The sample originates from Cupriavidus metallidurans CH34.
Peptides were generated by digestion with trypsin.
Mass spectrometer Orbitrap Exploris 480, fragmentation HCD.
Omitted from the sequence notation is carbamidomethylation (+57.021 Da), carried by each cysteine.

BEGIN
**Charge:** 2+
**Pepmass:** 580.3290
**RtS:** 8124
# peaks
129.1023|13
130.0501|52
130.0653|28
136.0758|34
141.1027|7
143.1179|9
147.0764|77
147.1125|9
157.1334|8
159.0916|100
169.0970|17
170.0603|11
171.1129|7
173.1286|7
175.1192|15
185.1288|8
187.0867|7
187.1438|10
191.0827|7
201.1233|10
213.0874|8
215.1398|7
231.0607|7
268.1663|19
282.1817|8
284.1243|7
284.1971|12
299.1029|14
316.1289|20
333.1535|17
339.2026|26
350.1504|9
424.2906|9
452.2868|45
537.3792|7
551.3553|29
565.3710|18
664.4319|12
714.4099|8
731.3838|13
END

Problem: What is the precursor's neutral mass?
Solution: 1158.643 Da, where the mass equals 2 times (m/z − 1.00728).

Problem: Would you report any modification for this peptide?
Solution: No, nothing to report.

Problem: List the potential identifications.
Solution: IPAVALVYWQ 99%

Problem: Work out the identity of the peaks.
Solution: 130.0501 = y1-NH3; 136.0758 = imm(Y); 141.1027 = internal-PA-CO; 143.1179 = internal-AV-CO; 147.0764 = y1; 157.1334 = internal-AL-CO; 159.0916 = imm(W); 169.0970 = internal-PA; 171.1129 = internal-AV; 185.1288 = internal-AL; 268.1663 = internal-PAV; 282.1817 = b3; 284.1971 = internal-VAL; 316.1289 = y2-NH3; 333.1535 = y2; 339.2026 = internal-PAVA; 350.1504 = internal-YW; 424.2906 = a5; 452.2868 = b5; 537.3792 = a6; 551.3553 = internal-PAVALV; 565.3710 = b6

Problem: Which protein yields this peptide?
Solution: Heavy metal cation tricomponent efflux membrane fusion protein NimB (CzcB-like) (nimB, Q1LBD5), residues 301 to 310.

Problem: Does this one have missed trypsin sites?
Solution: There are none.